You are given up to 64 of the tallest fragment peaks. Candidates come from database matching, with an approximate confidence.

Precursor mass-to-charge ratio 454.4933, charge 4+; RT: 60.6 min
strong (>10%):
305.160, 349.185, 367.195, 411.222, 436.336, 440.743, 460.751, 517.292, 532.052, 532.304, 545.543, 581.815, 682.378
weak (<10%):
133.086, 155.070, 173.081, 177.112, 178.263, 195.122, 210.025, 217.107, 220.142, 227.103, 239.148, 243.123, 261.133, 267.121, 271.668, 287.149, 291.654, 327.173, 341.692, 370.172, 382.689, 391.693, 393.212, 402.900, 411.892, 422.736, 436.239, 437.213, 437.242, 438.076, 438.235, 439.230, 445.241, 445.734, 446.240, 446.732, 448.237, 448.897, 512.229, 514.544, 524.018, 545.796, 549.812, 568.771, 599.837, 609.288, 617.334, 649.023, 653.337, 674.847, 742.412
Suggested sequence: NRPVDAELAREIREF
Match probability: 90%
Mods: none
Calculated monoisotopic mass: 1813.9435 Da
Precursor mass error: +0.3 ppm
Taxon: Chlamydomonas reinhardtii
Precursor neutral mass: 1813.944 Da
Annotation:
mz,ion
517.292,y8 2+
460.751,y7 2+
581.815,y9 2+
382.689,b7-H2O 2+
391.693,b7 2+
411.892,y10 3+
327.173,b6 2+
617.334,y10 2+
439.230,b8-H2O 2+
448.237,b8 2+
291.654,b5 2+
653.337,b6
674.847,y11 2+

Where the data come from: The origin of the sample is Chlamydomonas reinhardtii. Co-fractionation and crosslinking mass spectrometry to discover conserved protein complexes in Chlamydomonas reinhardtii. A native cell extract was separated by size exclusion chromatography. Each fraction was crosslinked with DSSO and digested with trypsin or chymotrypsin, and each digest was run twice. Sample conditions: run type: fraction series; strain: UTEX 90; material: whole-cell native extract; treatment: DSSO crosslinking (0.5 mM, 1 hour); extract: size exclusion chromatography fraction of native extract; fraction: SEC fraction 15. The digesting enzyme was chymotrypsin. Measured on Orbitrap Fusion Lumos (CID).